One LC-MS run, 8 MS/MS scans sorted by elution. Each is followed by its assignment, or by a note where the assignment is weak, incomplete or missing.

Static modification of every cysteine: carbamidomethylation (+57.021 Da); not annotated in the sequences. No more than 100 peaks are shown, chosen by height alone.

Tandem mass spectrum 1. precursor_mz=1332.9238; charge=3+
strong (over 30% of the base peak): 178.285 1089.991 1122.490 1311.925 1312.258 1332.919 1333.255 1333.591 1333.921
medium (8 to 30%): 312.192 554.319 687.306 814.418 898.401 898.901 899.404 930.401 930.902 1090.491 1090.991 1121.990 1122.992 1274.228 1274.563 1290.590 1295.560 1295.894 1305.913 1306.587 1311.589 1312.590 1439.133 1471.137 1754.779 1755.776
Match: IPTLEECDVCHGSGAKPGTQPQTCPTCHGSGQVQM[+15.9949]R
Probability correct: 60%
Not ruled out: another sequence or form, probability 40%
Marked peaks: 1333.255 p(3+) isotope, 1312.258 p-CH4SO(3+) 2nd isotope, 1333.591 p(3+) 2nd isotope, 1311.925 p-CH4SO(3+) isotope, 1333.921 p(3+) 3rd isotope, 1332.919 p(3+), 1089.991 y20-CH4SO(2+), 1122.490 y20(2+) isotope, 1311.589 p-CH4SO(3+), 1090.491 y20-CH4SO(2+) isotope, 1121.990 y20(2+), 898.401 y16-CH4SO(2+), 930.401 y16(2+), 814.418 y8-CH4SO, 1312.590 p-CH4SO(3+) 3rd isotope, 1754.779 b16, 930.902 y16(2+) isotope, 1090.991 y20-CH4SO(2+) 2nd isotope, 898.901 y16-CH4SO(2+) isotope, 1122.992 y20(2+) 2nd isotope, 899.404 y16-CH4SO(2+) 2nd isotope, 312.192 b3, 554.319 b5, 1755.776 b16 isotope, 687.306 y12(2+)

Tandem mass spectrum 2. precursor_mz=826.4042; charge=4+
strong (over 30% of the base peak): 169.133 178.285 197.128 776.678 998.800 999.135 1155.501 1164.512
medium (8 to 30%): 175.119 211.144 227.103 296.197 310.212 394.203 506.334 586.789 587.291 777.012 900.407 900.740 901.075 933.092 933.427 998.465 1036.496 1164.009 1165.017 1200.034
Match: VPLPVVAQTAPEQQEENNADNRDNGGMPRR
Probability correct: 60%
Not ruled out: another sequence or form, probability 40%
Marked peaks: 998.800 y27(3+) isotope, 197.128 b2, 169.133 a2, 1164.512 y20(2+) isotope, 999.135 y27(3+) 2nd isotope, 1155.501 y20-NH3(2+), 586.789 y10(2+), 1164.009 y20(2+), 1165.017 y20(2+) 2nd isotope, 296.197 int PVV, 394.203 y7(2+), 933.427 y25(3+) isotope, 175.119 y1, 998.465 y27(3+), 587.291 y10(2+) isotope, 211.144 int PL, 933.092 y25(3+), 506.334 b5, 310.212 b3, 227.103 int PE

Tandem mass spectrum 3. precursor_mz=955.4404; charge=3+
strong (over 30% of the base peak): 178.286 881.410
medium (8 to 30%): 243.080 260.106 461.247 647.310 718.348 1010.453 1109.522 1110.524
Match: VCYETGKPAQTEYEVVEYAADNTAR
Probability correct: 90%
Marked peaks: 881.410 y8, 1010.453 y9, 260.106 b2, 718.348 y7, 647.310 y6, 1110.524 y10 isotope, 1109.522 y10, 461.247 y4

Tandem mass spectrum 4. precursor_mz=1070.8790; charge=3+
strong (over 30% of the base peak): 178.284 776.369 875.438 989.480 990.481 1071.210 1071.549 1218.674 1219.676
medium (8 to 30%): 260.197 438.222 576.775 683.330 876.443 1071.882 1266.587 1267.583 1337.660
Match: RGDYAVNVNYNVQNAGEKPLEISSFGQLK
Probability correct: 90%
Marked peaks: 1218.674 y11, 1219.676 y11 isotope, 875.438 b8, 990.481 b9 isotope, 776.369 b7, 989.480 b9, 576.775 b10(2+), 1266.587 b11, 876.443 b8 isotope, 260.197 y2, 438.222 b8(2+), 1267.583 b11 isotope, 683.330 b12(2+)

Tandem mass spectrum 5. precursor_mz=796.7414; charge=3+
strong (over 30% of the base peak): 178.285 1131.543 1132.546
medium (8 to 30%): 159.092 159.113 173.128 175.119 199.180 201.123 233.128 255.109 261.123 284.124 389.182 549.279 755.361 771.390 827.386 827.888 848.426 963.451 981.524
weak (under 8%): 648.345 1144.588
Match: LIKGDDEPIYLPADAEVPYNR
Probability correct: 90%
Marked peaks: 1131.543 y10, 1132.546 y10 isotope, 549.279 y4, 981.524 b9, 963.451 y8, 848.426 y7, 284.124 int PAD, 175.119 y1, 199.180 a2, 771.390 b7, 648.345 y5, 1144.588 b10

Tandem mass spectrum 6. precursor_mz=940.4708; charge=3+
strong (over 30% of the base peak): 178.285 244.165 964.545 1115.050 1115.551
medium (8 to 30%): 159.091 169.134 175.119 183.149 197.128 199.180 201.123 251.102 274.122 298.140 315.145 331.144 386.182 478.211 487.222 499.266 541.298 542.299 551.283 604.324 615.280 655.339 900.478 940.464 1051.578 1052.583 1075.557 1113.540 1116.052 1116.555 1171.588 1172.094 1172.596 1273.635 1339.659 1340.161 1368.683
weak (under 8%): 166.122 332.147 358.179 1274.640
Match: WQALPM[+15.9949]LEQPVAAGEMSPVINPAEPK
Probability correct: 90%
Marked peaks: 964.545 y9, 244.165 y2, 541.298 y5, 386.182 b3, 1113.540 b9, 1051.578 y10, 315.145 b2, 159.091 imm(W), 615.280 int PM[+15.9949]LEQ, 499.266 b4, 487.222 int PM[+15.9949]LE, 1368.683 y13, 1052.583 y10 isotope, 298.140 int PAE, 655.339 y6, 542.299 y5 isotope, 358.179 int LPM[+15.9949]

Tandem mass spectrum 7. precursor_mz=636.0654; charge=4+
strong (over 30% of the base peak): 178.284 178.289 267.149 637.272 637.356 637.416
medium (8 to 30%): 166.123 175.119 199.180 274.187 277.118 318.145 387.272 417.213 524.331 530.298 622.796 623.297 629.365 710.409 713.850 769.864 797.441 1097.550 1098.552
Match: FFPGYVLVQM[+15.9949]VM[+15.9949]NDASWHLVR
Probability correct: 90%
Marked peaks: 267.149 a2, 318.145 int PGY, 417.213 int PGYV, 530.298 int PGYVL, 524.331 y4, 1097.550 y9, 622.796 y10(2+), 629.365 int PGYVLV, 797.441 y6, 387.272 y3, 623.297 y10(2+) isotope, 1098.552 y9 isotope, 175.119 y1, 710.409 y5, 274.187 y2

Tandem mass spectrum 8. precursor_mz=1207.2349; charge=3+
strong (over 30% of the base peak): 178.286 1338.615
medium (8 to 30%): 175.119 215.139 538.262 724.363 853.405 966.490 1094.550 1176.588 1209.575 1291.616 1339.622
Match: EITLEAARYEDESLNLGDYVEDQIESVTFDR
Probability correct: 90%
Marked peaks: 1338.615 y11, 724.363 y6, 1209.575 y10, 1339.622 y11 isotope, 853.405 y7, 538.262 y4, 215.139 a2, 1094.550 y9, 175.119 y1, 1176.588 b10, 966.490 y8, 1291.616 b11

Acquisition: Sampled organism(s): Escherichia coli. The study develops and validates false-discovery-rate estimation for protein-protein interactions identified by crosslinking mass spectrometry in E. coli. In this dataset, complexes affinity-purified from E. coli K12 strains with endogenously SPA-tagged RpoB, NusG or YacL were crosslinked with the photoactivatable crosslinker sulfo-SDA. Crosslinked peptides were separated by size exclusion and acquired per fraction in duplicate injections to map the binding site of YacL on RNA polymerase. Experimental condition: run type: fraction series; strain: K12; material: affinity pull-down eluate from cell lysate; genotype: SPA-tagged yacL; treatment: anti-FLAG pull-down, bait YacL; extract: sulfo-SDA crosslinked tryptic peptides, peptide size exclusion fraction; fraction: SEC fraction 07. Enzymatic digestion was performed using trypsin. Mass spectrometer used: Orbitrap Fusion Lumos.